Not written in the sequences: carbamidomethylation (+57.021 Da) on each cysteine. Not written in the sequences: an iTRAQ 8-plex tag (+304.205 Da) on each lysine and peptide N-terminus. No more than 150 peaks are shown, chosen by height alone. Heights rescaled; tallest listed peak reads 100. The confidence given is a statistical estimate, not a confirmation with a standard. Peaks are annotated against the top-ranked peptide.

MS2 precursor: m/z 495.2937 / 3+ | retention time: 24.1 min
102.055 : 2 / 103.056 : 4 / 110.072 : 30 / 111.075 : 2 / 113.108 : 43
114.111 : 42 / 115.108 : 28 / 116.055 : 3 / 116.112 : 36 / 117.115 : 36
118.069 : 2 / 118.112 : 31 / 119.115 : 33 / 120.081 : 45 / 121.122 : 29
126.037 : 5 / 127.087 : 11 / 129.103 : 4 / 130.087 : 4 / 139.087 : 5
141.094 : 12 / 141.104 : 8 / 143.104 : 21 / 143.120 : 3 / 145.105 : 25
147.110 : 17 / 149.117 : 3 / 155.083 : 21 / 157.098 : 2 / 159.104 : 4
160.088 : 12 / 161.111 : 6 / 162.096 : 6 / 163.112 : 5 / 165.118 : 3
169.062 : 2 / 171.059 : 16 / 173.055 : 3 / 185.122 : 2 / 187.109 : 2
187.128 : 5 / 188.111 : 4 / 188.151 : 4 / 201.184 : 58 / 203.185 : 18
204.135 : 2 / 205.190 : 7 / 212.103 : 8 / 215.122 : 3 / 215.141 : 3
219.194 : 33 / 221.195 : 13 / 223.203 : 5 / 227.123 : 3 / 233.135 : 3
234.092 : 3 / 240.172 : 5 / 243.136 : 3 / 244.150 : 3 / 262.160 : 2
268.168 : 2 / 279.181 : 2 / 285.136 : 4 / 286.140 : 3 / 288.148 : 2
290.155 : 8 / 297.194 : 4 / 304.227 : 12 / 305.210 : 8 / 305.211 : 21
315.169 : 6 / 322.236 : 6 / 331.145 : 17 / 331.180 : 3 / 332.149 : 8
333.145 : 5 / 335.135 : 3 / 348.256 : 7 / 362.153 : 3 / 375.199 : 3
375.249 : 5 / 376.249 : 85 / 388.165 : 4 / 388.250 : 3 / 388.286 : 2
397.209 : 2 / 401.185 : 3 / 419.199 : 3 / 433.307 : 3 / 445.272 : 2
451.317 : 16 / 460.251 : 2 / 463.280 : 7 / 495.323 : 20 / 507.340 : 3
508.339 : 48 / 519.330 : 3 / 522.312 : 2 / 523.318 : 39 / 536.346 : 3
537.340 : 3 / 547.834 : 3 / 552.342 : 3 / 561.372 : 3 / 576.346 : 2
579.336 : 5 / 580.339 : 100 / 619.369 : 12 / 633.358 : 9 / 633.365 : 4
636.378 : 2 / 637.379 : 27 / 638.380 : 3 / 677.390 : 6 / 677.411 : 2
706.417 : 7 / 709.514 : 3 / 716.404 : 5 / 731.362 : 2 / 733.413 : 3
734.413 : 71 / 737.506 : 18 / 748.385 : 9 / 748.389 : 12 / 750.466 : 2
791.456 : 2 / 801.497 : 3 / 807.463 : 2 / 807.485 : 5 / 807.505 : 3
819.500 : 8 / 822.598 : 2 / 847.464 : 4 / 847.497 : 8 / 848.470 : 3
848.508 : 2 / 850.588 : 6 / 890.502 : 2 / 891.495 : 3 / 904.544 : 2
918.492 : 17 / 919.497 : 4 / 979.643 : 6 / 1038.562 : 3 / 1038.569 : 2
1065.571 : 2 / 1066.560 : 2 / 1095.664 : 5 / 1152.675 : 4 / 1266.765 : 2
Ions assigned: y_1 +K at 451.317; y_2 +G at 508.339; y_3 +E at 637.379; y_4 +I at 750.466; y_5 +G at 807.485; y_6 +P at 904.544; b_1 +A at 376.249; b_2 +F at 523.318; b_3 +G at 580.339; b_4 +P at 677.390; b_5 +G at 734.413; b_6 +I at 847.497; y_1-H2O at 433.307; y_3-H2O at 619.369; b_5-H2O at 716.404; a_1 at 348.256; a_3 at 552.342; a_5 at 706.417; a_6 at 819.500; internal GPG at 212.103; internal PGIE at 397.209; E immonium at 102.055; whole tag at 305.211; tag reporter at 113.108; tag reporter at 114.111; tag reporter at 115.108; tag reporter at 116.112; tag reporter at 117.115; tag reporter at 118.112; tag reporter at 119.115; tag reporter at 121.122; y_3 isotope at 638.380; b_6 isotope at 848.508
Sequence: AFGPGIEGK (confidence 0.99)
Mass error: -4.3 ppm
Share of listed intensity explained: 49%
Cleavages seen: 8 of 8
From protein: Filamin-B (Flnb, Q80X90)
Residues: 1233-1241
Neutral mass: 1482.859 Da
Order not fixed by the main ion series: none

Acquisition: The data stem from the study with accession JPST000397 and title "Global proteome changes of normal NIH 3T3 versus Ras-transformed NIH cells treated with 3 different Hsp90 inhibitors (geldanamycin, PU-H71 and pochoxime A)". The sample analysed here came from Mus musculus. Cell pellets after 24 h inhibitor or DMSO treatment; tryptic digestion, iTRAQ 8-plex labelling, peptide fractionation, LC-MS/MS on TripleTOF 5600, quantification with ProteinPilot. Sample conditions: material: cultured fibroblast cells; time: 24 h treatment; medium: DMEM with 10% fetal bovine serum; mixed in run: normal NIH-3T3 and Ras-transformed NIH-3T3 cells treated with vehicle (DMSO), geldanamycin, PU-H71 or pochoxime A. The peptides result from digestion with trypsin. Instrument: TripleTOF 5600.